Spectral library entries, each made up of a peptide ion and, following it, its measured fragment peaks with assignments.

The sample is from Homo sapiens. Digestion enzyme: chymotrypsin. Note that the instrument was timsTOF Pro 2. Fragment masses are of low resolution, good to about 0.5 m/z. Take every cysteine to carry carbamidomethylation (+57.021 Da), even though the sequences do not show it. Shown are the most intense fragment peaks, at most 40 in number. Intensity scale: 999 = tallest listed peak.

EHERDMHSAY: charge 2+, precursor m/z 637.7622
454.22		192
454.73		130
459.22		85
468.22		193
475.29		104
493.72		85
502.73		297
511.73		477 = b8 2+
512.23		149
524.75		126
529.24		103
533.26		88
538.24		278
538.75		218
547.25		718 = b9 2+
547.75		400
556.76		108
573.26		114 = y9 2+
579.31		69
608.27		141 = y5
619.77		123
619.81		119
620.28		230
628.33		186
628.78		999 = precursor-H2O 2+
628.82		161
629.28		664
629.78		204
629.82		75
632.98		88
633.04		78
635.65		158
649.29		112 = b5-H2O
667.29		117 = b5
668.30		86
798.33		213 = b6
801.43		262
802.43		97
819.46		81
1008.41		102 = y8
Reliability: confident, 99%

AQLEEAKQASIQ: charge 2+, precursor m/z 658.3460
313.22		298 = b3
368.19		316
449.77		219 = b8 2+
498.84		194
529.30		349
541.30		228
547.30		206
549.27		194
554.28		196 = b5-NH3
555.29		231
555.80		510
558.29		313
559.32		233
562.82		203
571.33		180 = b5
585.33		261 = b11 2+
593.84		192
600.85		182
601.80		323
602.81		197
613.84		186 = y11-H2O 2+
635.87		217
649.33		999 = precursor-H2O 2+
650.35		259
650.37		363
674.40		256 = y6
710.39		182
732.99		182
745.44		345 = y7
746.44		366
770.42		268 = b7
829.45		182
874.46		711 = y8
875.47		278 = y8 M+1
948.48		323
969.49		191 = b9
970.49		210
1003.50		385 = y9
1004.50		313 = y9 M+1
1116.57		390 = y10
Reliability: confident, 99%